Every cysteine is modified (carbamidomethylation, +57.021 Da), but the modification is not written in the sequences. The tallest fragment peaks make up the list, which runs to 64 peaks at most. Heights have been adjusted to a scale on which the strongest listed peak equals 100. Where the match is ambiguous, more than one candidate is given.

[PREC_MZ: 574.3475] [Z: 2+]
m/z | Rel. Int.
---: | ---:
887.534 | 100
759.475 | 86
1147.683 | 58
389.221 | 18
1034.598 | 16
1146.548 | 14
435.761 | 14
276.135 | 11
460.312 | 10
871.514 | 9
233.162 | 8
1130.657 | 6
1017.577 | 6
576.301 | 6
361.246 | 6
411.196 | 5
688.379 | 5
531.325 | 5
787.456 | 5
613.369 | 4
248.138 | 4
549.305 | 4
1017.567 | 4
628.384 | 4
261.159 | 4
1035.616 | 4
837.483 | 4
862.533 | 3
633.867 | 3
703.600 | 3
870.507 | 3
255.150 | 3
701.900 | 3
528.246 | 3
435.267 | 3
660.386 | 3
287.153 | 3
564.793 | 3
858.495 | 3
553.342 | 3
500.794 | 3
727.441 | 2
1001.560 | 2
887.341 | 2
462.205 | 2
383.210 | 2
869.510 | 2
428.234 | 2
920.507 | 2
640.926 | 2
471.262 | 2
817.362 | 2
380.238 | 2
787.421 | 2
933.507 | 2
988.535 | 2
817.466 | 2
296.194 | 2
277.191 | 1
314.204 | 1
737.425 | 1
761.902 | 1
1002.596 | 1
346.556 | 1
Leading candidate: LFQWIVK[hydroxyisobutyryl]K, 80%; else LFQWIVKK[hydroxyisobutyryl], 10%
The site of the modification is ambiguous.
Protein: Unconventional myosin-VIIb (Myo7b, Q99MZ6); Measured neutral mass: 1146.680 Da
Ions assigned (top candidate): 887.534 -> y6; 759.475 -> y5; 1147.683 -> precursor; 389.221 -> b3; 1034.598 -> y7; 435.761 -> y6-NH3^2+; 276.135 -> int FQ; 460.312 -> y3; 233.162 -> a2; 1017.577 -> y7-NH3; 361.246 -> y2; 688.379 -> b5; 787.456 -> b6; 613.369 -> int WIVK[hydroxyisobutyryl]; 248.138 -> int FQ-CO; 261.159 -> b2; 870.507 -> y6-NH3; 660.386 -> a5; 380.238 -> y5^2+

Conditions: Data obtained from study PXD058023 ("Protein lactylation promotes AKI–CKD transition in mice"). The sample comes from Mus musculus. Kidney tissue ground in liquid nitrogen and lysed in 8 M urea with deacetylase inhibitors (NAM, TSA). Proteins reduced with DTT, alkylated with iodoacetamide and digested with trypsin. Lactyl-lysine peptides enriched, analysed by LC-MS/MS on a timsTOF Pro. Conditions of this sample: material: kidney. Protease used: trypsin. MS used: timsTOF Pro. Peaks come from MaxQuant's processed lists, in which most multiply charged fragments are given as 1+.